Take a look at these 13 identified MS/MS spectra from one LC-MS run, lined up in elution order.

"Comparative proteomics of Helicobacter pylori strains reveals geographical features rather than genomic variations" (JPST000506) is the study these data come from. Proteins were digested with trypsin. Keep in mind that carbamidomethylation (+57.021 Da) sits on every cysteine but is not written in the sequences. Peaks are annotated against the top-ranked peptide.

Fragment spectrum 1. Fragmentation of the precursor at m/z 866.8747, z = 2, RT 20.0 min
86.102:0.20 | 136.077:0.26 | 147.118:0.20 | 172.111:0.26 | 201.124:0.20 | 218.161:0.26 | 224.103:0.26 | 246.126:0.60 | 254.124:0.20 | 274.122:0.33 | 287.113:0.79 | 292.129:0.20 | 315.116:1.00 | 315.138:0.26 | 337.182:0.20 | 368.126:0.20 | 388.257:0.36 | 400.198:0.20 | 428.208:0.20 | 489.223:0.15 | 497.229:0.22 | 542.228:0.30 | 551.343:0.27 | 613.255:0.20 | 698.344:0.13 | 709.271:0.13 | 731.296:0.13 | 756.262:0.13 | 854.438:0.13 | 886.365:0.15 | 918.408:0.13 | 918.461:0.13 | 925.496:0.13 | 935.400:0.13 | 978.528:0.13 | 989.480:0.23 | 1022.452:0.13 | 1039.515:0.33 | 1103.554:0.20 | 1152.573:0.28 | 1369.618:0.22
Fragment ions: 388.257: y4+; 551.343: y5+; 218.161: y2+; 136.077: imm. Y; 989.480: y9+; 201.124: y2-NH3+; 147.118: y1+; 1103.554: y10+; 918.461: y8+; 698.344: y6+; 925.496: y9-CH4SO+
Likeliest peptide: DSPGCINAGYM(+15.99)YGIAK (0.90)
Modified residues: oxidation on M11
Protein's organism: Helicobacter pylori

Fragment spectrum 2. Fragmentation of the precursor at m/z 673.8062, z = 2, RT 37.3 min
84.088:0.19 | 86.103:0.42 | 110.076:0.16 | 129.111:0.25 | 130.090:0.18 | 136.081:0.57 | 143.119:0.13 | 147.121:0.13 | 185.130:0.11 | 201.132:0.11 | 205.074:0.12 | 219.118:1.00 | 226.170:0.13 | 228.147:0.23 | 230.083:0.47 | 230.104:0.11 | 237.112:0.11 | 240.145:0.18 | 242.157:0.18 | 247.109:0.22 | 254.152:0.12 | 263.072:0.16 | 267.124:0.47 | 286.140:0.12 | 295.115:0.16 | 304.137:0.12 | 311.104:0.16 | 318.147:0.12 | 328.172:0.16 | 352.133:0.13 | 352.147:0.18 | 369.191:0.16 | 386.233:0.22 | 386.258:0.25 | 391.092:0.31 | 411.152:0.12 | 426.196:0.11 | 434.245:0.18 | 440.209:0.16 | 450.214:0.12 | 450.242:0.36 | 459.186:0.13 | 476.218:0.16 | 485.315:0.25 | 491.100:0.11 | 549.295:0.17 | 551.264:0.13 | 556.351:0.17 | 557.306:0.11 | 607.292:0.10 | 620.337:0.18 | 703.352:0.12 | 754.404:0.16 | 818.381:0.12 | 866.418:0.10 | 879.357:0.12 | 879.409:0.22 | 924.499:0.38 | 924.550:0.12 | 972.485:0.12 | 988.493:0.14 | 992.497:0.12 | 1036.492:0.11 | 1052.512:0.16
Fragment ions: 267.124: a2+; 450.242: y4+; 485.315: y5-CH4SO+; 130.090: y1-NH3+; 620.337: y6+; 549.295: y5+; 556.351: y6-CH4SO+; 1052.512: y10+; 295.115: b2+; 352.133: b3+; 879.357: b8-H2O+
Likeliest peptide: YMGIDM(+15.99)AVGM(+15.99)VK (0.85) or YM(+15.99)GIDMAVGM(+15.99)VK (0.05)
Modified residues: oxidation on M6 and oxidation on M10
Protein's organism: Helicobacter pylori

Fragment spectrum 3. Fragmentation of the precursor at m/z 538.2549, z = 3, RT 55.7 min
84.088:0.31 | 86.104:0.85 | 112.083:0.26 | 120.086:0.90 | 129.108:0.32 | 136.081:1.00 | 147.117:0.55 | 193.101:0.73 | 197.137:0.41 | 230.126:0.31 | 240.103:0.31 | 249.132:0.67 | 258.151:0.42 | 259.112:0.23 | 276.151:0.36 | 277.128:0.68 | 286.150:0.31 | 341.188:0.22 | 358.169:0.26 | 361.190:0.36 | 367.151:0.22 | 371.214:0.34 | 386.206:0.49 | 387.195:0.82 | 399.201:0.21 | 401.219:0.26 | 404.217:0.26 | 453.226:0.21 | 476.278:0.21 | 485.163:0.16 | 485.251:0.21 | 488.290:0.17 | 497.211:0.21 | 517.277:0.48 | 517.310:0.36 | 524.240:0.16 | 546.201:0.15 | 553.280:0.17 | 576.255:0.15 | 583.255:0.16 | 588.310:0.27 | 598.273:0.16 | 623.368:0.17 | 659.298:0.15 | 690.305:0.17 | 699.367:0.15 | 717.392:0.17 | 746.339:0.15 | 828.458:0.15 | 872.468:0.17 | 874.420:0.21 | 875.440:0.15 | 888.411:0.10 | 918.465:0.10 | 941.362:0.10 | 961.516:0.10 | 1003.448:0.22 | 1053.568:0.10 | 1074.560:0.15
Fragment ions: 387.195: y3-NH3+; 193.101: a2+; 147.117: y1+; 386.206: y3-H2O+; 258.151: y2-H2O+; 276.151: y2+; 517.310: y4+; 286.150: y5-NH3++; 358.169: internal EID; 404.217: y3+; 1003.448: y9+; 497.211: b4+; 717.392: y6+; 553.280: internal YFEI; 699.367: y6-H2O+; 888.411: y8+
Likeliest peptide: GYFEIDGNEAIQEK (0.99)
Modified residues: none
Protein's organism: Helicobacter pylori

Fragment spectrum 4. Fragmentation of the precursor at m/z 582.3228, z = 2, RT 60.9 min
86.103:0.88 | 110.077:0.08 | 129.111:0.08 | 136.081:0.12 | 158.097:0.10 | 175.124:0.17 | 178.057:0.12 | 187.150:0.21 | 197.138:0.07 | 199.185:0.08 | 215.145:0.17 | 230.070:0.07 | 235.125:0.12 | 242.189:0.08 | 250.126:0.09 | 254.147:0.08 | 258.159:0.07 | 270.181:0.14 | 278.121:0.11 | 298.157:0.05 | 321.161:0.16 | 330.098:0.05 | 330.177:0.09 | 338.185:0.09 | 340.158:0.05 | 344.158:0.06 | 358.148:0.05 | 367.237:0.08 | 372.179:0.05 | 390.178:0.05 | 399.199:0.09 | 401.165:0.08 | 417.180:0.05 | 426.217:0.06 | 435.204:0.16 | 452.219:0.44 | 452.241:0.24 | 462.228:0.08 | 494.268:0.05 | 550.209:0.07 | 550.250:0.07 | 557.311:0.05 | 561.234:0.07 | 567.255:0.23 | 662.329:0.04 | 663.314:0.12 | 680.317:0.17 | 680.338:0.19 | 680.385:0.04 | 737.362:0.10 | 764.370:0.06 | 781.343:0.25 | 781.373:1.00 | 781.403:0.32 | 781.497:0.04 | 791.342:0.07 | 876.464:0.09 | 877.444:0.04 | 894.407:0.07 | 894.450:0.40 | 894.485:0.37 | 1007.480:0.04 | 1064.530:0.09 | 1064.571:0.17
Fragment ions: 781.373: y6+; 452.219: y3+; 894.485: y7+; 567.255: y4+; 680.338: y5+; 175.124: y1+; 1064.571: y9+; 321.161: y2-NH3+; 435.204: y3-NH3+; 270.181: b3+; 663.314: y5-NH3+; 158.097: y1-NH3+; 876.464: y7-H2O+; 338.185: y2+; 129.111: imm. R; 242.189: a3+; 550.209: y4-NH3+; 764.370: y6-NH3+; 662.329: y5-H2O+; 877.444: y7-NH3+
Likeliest peptide: VGIITLDNYR (0.99)
Modified residues: none
Protein's organism: Helicobacter pylori

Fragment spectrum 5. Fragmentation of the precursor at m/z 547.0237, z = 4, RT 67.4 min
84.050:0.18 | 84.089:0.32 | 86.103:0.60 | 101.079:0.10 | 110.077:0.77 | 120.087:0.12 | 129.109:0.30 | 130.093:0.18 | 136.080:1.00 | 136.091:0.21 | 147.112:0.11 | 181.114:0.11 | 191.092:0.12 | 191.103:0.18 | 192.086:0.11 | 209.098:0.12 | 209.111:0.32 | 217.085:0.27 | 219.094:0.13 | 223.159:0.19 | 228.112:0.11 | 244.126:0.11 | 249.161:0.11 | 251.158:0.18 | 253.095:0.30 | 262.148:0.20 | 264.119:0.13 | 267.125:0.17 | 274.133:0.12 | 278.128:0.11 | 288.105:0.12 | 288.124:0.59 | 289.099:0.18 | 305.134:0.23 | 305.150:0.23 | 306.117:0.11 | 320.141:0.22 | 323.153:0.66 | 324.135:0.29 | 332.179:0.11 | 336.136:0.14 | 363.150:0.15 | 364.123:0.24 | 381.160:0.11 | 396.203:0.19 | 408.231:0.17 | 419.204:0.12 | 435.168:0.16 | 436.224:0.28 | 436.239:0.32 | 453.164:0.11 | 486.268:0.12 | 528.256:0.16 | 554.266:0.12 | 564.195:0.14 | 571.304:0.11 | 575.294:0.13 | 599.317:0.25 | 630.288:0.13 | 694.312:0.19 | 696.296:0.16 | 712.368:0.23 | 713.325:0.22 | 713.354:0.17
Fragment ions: 323.153: b3+; 324.135: internal DHA; 436.224: b4+; 599.317: b5+; 712.368: y6+; 305.134: b3-H2O+; 713.325: b6+; 262.148: y2+; 408.231: a4+; 696.296: b6-NH3+; 528.256: internal HLYN; 575.294: y5+; 419.204: b4-NH3+; 486.268: y4-H2O+; 306.117: b3-NH3+; 147.112: y1+; 571.304: a5+; 244.126: y2-H2O+
Likeliest peptide: NAHLYNLQYLQDHAELDK (0.90)
Modified residues: none

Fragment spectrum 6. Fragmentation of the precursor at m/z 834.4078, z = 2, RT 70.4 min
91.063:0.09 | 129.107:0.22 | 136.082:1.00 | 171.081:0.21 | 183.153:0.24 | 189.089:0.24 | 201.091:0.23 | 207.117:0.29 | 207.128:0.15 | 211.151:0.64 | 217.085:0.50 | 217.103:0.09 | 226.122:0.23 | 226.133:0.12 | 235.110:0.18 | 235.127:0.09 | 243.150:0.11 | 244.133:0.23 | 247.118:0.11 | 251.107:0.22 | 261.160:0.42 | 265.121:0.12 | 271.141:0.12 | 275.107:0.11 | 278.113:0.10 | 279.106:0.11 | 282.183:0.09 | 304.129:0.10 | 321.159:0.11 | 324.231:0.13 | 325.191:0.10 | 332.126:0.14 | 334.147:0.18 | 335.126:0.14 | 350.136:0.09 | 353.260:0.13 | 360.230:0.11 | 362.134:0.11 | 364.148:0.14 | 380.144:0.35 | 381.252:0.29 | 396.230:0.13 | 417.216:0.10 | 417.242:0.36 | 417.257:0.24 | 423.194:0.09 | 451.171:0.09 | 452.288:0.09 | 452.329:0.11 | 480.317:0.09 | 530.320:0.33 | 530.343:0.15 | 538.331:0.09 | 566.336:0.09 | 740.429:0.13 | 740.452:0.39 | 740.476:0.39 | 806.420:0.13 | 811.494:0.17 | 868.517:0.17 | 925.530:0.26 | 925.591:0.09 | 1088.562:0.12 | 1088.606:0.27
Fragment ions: 217.085: b2+; 261.160: y2+; 740.476: y7+; 417.242: y4+; 380.144: b3+; 530.320: y5+; 381.252: internal PLLG; 1088.606: y11+; 925.530: y10+; 189.089: a2+; 226.122: internal GAP; 244.133: y2-NH3+; 868.517: y9+; 811.494: y8+; 364.148: internal YAE; 324.231: internal PLL; 271.141: internal GVN; 360.230: y3+; 362.134: b3-H2O+; 278.113: internal YGG; 282.183: internal APL; 451.171: b4+; 480.317: internal PLLGV; 350.136: internal DYA
Likeliest peptide: TDYAEYGGAPLLGVNK (0.99)
Modified residues: none
Protein's organism: Helicobacter pylori

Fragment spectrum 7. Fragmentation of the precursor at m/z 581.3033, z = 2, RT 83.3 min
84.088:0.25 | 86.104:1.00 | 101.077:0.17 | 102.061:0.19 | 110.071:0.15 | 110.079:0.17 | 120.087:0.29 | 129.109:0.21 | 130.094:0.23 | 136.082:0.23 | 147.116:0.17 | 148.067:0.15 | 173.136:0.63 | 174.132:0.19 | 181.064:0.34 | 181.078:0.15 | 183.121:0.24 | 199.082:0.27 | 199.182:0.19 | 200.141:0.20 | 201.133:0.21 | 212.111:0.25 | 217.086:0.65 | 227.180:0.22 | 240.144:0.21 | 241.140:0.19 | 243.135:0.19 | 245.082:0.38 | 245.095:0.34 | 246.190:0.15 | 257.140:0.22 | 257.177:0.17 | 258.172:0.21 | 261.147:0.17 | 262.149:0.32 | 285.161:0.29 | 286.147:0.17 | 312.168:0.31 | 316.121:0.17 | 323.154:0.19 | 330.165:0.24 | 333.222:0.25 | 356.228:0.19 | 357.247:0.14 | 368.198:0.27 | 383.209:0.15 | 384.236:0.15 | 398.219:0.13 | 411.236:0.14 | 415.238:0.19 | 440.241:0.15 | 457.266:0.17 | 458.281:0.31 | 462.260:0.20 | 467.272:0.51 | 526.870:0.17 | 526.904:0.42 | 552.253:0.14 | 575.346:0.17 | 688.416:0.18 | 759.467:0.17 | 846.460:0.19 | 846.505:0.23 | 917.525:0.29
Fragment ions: 217.086: a2+; 245.082: b2+; 917.525: y9+; 333.222: y3+; 330.165: internal LES; 846.505: y8+; 462.260: y4+; 356.228: internal LLE; 415.238: y8-NH3++; 688.416: y6+; 147.116: y1+; 316.121: b3+; 575.346: y5+; 759.467: y7+; 246.190: y2+
Likeliest peptide: DEASALLESVK (0.99)
Modified residues: none
Protein's organism: Helicobacter pylori

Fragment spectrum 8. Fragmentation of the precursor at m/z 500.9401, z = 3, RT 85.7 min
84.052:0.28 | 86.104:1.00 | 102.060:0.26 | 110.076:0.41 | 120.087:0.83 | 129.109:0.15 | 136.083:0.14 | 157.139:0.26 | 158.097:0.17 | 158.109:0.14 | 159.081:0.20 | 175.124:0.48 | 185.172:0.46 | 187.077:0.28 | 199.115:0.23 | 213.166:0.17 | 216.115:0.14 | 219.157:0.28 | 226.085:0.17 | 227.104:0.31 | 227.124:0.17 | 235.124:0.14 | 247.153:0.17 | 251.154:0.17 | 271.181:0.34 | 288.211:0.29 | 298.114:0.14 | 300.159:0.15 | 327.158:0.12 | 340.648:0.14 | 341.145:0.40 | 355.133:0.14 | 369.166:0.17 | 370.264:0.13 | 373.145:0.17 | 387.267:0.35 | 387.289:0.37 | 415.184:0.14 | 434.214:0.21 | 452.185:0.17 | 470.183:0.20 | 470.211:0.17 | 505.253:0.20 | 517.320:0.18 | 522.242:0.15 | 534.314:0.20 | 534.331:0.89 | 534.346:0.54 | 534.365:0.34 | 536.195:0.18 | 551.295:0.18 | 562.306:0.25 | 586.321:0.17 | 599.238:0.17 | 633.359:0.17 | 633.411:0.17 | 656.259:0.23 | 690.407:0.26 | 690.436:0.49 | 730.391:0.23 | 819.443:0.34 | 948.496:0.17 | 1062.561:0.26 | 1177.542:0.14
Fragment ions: 534.346: y4+; 690.436: y6+; 175.124: y1+; 185.172: a2+; 341.145: internal PEN; 387.267: y3+; 271.181: y2-NH3+; 819.443: y7+; 288.211: y2+; 1062.561: y9+; 656.259: internal PENEEG; 517.320: y4-NH3+; 158.097: y1-NH3+; 213.166: b2+; 599.238: internal PENEE; 633.411: y5+; 948.496: y8+; 415.184: internal EEGV
Likeliest peptide: VLPENEEGVFVIR (0.99)
Modified residues: none
Protein's organism: Helicobacter pylori

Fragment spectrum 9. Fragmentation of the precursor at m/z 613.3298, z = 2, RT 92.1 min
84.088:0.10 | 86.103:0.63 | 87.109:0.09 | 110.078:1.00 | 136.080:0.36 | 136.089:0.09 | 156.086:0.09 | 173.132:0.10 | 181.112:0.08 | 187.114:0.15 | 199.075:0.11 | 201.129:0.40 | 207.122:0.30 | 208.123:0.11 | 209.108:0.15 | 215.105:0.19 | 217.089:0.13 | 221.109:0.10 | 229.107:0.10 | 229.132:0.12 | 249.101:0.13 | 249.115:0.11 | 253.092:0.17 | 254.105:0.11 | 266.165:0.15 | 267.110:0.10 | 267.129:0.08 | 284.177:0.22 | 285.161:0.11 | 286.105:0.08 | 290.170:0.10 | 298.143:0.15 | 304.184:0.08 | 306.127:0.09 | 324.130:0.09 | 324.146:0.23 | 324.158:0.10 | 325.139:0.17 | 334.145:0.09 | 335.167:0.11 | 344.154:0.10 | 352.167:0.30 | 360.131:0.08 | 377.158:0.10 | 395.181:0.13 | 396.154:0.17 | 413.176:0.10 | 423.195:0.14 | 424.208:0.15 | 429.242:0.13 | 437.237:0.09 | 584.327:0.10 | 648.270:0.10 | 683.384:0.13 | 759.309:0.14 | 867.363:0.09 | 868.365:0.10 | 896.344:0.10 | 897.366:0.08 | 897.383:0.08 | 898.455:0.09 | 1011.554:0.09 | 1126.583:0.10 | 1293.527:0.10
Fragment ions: 284.177: y2+; 215.105: b2+; 187.114: a2+; 1126.583: y9+; 898.455: y7+; 1011.554: y8+
Likeliest peptide: VDLDTVLWHK (0.90)
Modified residues: none
Protein's organism: Helicobacter pylori

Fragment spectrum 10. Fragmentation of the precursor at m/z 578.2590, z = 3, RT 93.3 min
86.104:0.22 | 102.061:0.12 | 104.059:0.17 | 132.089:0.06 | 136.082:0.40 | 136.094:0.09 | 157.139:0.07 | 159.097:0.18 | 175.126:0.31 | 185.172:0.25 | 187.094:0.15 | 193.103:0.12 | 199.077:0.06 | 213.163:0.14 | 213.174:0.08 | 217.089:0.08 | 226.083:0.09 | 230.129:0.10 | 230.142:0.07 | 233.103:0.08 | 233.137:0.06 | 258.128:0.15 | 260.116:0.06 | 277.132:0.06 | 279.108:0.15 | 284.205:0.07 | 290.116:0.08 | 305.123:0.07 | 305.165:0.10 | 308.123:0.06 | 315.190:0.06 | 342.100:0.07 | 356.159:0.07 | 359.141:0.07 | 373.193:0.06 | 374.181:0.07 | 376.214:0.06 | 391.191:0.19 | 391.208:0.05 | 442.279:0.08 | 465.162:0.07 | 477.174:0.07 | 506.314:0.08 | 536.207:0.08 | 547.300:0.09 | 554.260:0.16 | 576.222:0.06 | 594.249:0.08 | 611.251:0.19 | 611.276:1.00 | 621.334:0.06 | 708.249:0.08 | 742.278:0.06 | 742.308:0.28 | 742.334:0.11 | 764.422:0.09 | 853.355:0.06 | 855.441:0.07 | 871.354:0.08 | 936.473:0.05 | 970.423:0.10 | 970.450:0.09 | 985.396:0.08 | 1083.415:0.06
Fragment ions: 611.276: y5+; 742.308: y6+; 185.172: a2+; 391.191: y3+; 554.260: y4+; 187.094: y3-H2O++; 213.163: b2+; 290.116: internal GYS-H2O; 594.249: y5-NH3+; 871.354: y7+; 985.396: y8+; 536.207: internal AWYD; 284.205: b3+; 374.181: y3-NH3+; 853.355: y7-H2O+; 308.123: internal GYS; 373.193: y3-H2O+; 1083.415: y9-NH3+
Likeliest peptide: VLAWYDNEMGYSER (0.99)
Modified residues: none

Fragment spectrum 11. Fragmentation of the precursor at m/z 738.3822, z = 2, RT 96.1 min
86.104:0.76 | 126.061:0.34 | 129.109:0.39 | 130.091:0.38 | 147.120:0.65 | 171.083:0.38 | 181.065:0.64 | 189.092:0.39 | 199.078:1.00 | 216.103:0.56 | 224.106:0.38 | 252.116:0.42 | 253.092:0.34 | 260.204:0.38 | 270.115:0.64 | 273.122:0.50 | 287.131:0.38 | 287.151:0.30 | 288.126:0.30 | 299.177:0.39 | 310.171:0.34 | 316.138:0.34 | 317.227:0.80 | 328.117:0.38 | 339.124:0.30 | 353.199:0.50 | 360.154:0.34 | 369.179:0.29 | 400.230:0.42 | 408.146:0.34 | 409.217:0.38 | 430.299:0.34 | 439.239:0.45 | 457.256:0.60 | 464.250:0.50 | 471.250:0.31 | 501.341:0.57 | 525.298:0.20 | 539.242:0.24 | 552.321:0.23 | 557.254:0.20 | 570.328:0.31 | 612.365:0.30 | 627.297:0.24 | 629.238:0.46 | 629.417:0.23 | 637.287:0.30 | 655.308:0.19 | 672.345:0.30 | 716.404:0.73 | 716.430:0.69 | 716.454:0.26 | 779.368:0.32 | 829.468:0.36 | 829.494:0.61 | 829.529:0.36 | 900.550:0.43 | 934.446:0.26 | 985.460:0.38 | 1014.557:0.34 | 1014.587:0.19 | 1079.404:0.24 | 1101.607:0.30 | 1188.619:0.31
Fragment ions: 199.078: b2-H2O+; 317.227: y3+; 716.430: y7+; 270.115: b3-H2O+; 501.341: y5+; 273.122: internal SNA; 629.238: b7-H2O+; 900.550: y9+; 189.092: a2+; 299.177: internal NAL; 260.204: y2+; 130.091: y1-NH3+; 287.131: internal SQA; 829.529: y8+; 360.154: internal ASSN; 430.299: y4+; 1188.619: y12+; 1101.607: y11+; 288.126: b3+; 612.365: y6-NH3+; 629.417: y6+; 1014.587: y10+
Likeliest peptide: ESASSNALSQALGLK (0.99)
Modified residues: none
Protein's organism: Helicobacter pylori

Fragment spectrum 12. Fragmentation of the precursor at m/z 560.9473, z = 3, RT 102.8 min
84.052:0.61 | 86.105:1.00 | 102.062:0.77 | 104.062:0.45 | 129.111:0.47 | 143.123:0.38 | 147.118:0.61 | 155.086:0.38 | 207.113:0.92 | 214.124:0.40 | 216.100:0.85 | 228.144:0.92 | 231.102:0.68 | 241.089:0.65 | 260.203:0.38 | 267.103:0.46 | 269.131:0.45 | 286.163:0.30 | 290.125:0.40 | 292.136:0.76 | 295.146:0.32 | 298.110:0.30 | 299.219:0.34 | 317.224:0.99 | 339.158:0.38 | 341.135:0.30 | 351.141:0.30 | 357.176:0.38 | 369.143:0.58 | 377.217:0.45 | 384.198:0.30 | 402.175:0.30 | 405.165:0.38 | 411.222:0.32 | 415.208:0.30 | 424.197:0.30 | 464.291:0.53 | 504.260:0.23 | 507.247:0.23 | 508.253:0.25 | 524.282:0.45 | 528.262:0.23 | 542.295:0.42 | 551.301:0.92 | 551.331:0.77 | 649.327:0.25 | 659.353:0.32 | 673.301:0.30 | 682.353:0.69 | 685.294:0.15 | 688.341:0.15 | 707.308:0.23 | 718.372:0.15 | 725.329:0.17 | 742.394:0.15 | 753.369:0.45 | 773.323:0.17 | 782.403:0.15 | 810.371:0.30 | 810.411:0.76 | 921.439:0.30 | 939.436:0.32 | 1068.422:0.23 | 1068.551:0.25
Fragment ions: 317.224: y3+; 228.144: b2+; 551.331: y5+; 292.136: internal SFG; 810.411: y8+; 682.353: y6+; 147.118: y1+; 464.291: y4+; 377.217: y7++; 524.282: b5-H2O+; 753.369: y7+; 542.295: b5+; 290.125: internal AMS; 260.203: y2+; 299.219: a3+; 939.436: y9+; 921.439: y9-H2O+; 1068.551: y10+; 725.329: b7-NH3+; 718.372: y14-H2O++; 742.394: b7+
Likeliest peptide: LNVNTAEEGAMSFGIK (0.99)
Modified residues: none
Protein's organism: Helicobacter pylori

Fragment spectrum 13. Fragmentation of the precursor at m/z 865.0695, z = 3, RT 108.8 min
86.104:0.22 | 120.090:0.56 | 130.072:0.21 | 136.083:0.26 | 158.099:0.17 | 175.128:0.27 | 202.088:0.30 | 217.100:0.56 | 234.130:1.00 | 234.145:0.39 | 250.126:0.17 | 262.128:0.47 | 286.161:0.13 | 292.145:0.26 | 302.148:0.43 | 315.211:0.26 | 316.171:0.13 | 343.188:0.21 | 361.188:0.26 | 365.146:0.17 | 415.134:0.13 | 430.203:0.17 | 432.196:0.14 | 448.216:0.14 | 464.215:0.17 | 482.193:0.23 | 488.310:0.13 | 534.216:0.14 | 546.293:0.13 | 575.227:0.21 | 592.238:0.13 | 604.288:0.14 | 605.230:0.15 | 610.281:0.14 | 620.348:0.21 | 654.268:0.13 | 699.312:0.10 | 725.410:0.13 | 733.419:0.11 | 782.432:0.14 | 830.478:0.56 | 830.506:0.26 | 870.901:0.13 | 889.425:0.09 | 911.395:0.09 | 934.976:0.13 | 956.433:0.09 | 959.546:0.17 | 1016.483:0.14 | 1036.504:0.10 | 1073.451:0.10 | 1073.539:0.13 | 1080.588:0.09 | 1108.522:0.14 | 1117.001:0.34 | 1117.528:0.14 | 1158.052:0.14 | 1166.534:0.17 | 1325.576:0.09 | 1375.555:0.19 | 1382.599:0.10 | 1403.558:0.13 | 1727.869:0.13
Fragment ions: 234.130: a2+; 830.478: y8+; 262.128: b2+; 1117.001: y19++; 361.188: b3+; 343.188: b3-H2O+; 620.348: y6+; 158.099: y1-NH3+; 365.146: internal SNY; 430.203: b4-H2O+; 464.215: internal VSNY; 959.546: y9+; 1166.534: y20++; 1158.052: y20-NH3++; 448.216: b4+; 1016.483: y17++; 1108.522: y19-NH3++; 546.293: y5-NH3+; 870.901: y15++; 934.976: y16++; 1073.539: y18++; 733.419: y7+
Likeliest peptide: NFVSNYQQSSCYREPLGFGIAR (0.90)
Modified residues: only the fixed ones
Protein's organism: Helicobacter pylori